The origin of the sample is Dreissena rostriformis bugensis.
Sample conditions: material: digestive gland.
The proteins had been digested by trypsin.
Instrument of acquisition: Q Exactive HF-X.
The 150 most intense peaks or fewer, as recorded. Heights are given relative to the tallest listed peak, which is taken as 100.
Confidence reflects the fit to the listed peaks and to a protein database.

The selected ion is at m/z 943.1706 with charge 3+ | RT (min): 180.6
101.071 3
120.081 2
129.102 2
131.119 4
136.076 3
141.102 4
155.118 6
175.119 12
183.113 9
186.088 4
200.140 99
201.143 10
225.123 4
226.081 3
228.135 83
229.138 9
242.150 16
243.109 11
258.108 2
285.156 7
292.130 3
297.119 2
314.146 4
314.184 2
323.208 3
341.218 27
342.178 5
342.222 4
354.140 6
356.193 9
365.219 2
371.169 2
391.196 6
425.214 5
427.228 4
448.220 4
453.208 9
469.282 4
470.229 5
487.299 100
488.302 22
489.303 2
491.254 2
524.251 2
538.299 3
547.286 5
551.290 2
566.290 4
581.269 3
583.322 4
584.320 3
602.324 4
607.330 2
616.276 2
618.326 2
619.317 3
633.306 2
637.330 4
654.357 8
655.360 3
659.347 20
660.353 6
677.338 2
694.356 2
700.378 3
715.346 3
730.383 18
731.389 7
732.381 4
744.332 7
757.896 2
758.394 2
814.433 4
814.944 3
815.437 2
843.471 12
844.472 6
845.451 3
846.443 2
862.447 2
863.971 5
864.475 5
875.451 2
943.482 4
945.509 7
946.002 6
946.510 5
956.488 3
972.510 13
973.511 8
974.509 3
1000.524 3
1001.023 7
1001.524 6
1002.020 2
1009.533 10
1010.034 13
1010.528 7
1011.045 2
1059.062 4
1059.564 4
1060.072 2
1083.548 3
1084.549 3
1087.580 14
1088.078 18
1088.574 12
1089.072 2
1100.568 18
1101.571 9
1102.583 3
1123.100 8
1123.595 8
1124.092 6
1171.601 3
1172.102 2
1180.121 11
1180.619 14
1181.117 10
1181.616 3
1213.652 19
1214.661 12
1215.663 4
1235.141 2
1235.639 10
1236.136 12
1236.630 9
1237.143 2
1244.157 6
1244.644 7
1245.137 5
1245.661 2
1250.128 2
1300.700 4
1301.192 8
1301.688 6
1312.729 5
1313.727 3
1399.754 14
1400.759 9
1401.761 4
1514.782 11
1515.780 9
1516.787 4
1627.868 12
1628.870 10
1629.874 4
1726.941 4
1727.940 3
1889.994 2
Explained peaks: 175.119 y1+ +R, 487.299 y4+ +PSK, 602.324 y5+ +D, 659.347 y6+ +G, 730.383 y7+ +A, 843.471 y8+ +L, 972.510 y9+ +E, 1100.568 y10+ +Q, 1213.652 y11+ +I, 607.330 y11++, 1312.729 y12+ +V, 1399.754 y13+ +S, 700.378 y13++, 1514.782 y14+ +D, 757.896 y14++, 1627.868 y15+ +L, 814.433 y15++, 1726.941 y16+ +V, 863.971 y16++, 1889.994 y17+ +Y, 945.509 y17++, 1009.533 y18++ +Q, 1059.062 y19++ +V, 1087.580 y20++ +G, 1123.100 y21++ +A, 1180.121 y22++ +N, 1244.157 y23++ +Q, 1300.700 y24++ +I, 228.135 b2+ +NI, 341.218 b3+ +I, 469.282 b4+ +Q, 583.322 b5+ +N, 654.357 b6+ +A, 1000.524 y18-H2O++, 1001.023 y18-NH3++, 1171.601 y22-NH3++, 1235.141 y23-H2O++, 1235.639 y23-NH3++, 323.208 b3-H2O+, 566.290 b5-NH3+, 637.330 b6-NH3+, 694.356 b7-NH3+, 1083.548 b10-H2O+, 1084.549 b10-NH3+, 200.140 a2+, 186.088 internal NA, 242.150 internal IQ, 243.109 internal QN, 258.108 internal QE, 285.156 internal GVQ, 292.130 internal QY, 314.146 internal QNA, 342.178 internal NAGV, 356.193 internal IQN, 371.169 internal QNAG, 391.196 internal VQY, 427.228 internal IQNA, 448.220 internal GVQY, 491.254 internal YVLD, 101.071 Q immonium, 136.076 Y immonium, 201.143 a2+ M+1, 229.138 b2+ M+1, 342.222 b3+ M+1, 488.302 y4+ M+1, 489.303 y4+ M+2, 655.360 b6+ M+1, 660.353 y6+ M+1, 731.389 y7+ M+1, 758.394 y14++ M+1, 844.472 y8+ M+1, 864.475 y16++ M+1, 946.002 y17++ M+1, 946.510 y17++ M+2, 973.511 y9+ M+1, 974.509 y9+ M+2, 1001.524 y18-NH3++ M+1, 1002.020 y18-NH3++ M+2, 1010.034 y18++ M+1, 1010.528 y18++ M+2, 1059.564 y19++ M+1, 1060.072 y19++ M+2, 1088.078 y20++ M+1, 1088.574 y20++ M+2, 1089.072 y20++ M+3, 1101.571 y10+ M+1, 1102.583 y10+ M+2, 1123.595 y21++ M+1, 1124.092 y21++ M+2, 1172.102 y22-NH3++ M+1, 1180.619 y22++ M+1, 1181.117 y22++ M+2, 1181.616 y22++ M+3, 1214.661 y11+ M+1, 1215.663 y11+ M+2, 1236.136 y23-NH3++ M+1, 1236.630 y23-NH3++ M+2, 1301.192 y24++ M+1, 1301.688 y24++ M+2, 1313.727 y12+ M+1, 1400.759 y13+ M+1, 1401.761 y13+ M+2, 1515.780 y14+ M+1, 1516.787 y14+ M+2, 1628.870 y15+ M+1, 1629.874 y15+ M+2, 1727.940 y16+ M+1
Possible sequences: {"NIIQNAGVQYVLDSVIQELAGDPSKR": "99%"}
Mods: none
Elemental formula: C123H203N35O41
Mass error: +0.8 ppm
Matched intensity: 87%
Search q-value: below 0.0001
Measured neutral mass: 2826.490 Da
Residues the ladder does not order: N1-I2, P23-K25